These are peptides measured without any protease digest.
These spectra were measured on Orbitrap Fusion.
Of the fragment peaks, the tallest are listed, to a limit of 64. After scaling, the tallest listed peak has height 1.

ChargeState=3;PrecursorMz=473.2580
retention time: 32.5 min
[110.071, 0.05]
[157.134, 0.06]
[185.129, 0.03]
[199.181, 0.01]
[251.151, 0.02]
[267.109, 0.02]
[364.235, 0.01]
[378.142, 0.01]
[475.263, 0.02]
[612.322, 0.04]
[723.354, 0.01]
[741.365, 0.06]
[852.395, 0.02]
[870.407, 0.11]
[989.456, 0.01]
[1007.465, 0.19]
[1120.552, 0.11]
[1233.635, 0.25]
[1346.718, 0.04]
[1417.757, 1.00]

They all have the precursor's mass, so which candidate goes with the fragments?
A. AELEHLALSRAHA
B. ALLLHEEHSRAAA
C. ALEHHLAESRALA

ALLLHEEHSRAAA, choice B. Matched b and y ions: 1 for A, 9 for B and 3 for C.

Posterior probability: 99%
Ion assignments:
m/z 110.071: imm H
m/z 157.134: a2
m/z 185.129: b2
m/z 251.151: int LH
m/z 267.109: int HE
m/z 364.235: int LLH
m/z 475.263: y5
m/z 612.322: y6
m/z 723.354: y7-H2O
m/z 741.365: y7
m/z 852.395: y8-H2O
m/z 870.407: y8
m/z 989.456: y9-H2O
m/z 1007.465: y9
m/z 1120.552: y10
m/z 1233.635: y11
m/z 1346.718: y12
m/z 1417.757: precursor